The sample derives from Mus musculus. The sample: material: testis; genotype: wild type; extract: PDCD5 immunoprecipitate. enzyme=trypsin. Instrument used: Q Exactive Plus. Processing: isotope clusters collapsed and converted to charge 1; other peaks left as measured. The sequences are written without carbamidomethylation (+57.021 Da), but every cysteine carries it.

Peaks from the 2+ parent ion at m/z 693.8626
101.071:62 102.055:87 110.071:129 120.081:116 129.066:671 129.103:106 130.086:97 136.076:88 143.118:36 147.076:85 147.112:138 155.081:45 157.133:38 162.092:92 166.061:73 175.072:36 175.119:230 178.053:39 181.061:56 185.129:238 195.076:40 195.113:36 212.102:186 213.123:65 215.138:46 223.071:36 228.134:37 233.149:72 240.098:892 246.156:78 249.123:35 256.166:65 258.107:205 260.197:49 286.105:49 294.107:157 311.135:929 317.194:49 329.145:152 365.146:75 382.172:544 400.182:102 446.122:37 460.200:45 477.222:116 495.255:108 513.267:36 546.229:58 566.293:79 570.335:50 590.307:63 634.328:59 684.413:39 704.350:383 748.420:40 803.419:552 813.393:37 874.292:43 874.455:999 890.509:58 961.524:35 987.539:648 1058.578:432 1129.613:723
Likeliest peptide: [+42.0106]-SQAALAVNICAAR
Probability correct: 50%
Observed mass: 1385.711 Da
Peaks accounted for: 175.119: y1, 246.156: y2, 317.194: y3, 477.222: y4, 590.307: y5, 704.350: y6, 803.419: y7, 874.455: y8, 987.539: y9, 1058.578: y10, 1129.613: y11, 258.107: b2, 329.145: b3, 400.182: b4, 513.267: b5, 460.200: y4-NH3, 240.098: b2-H2O, 311.135: b3-H2O, 382.172: b4-H2O, 495.255: b5-H2O, 566.293: b6-H2O, 102.055: a1, 157.133: int AL-CO, 185.129: int AL, 228.134: int NI, 256.166: int AAL, 101.071: Q immonium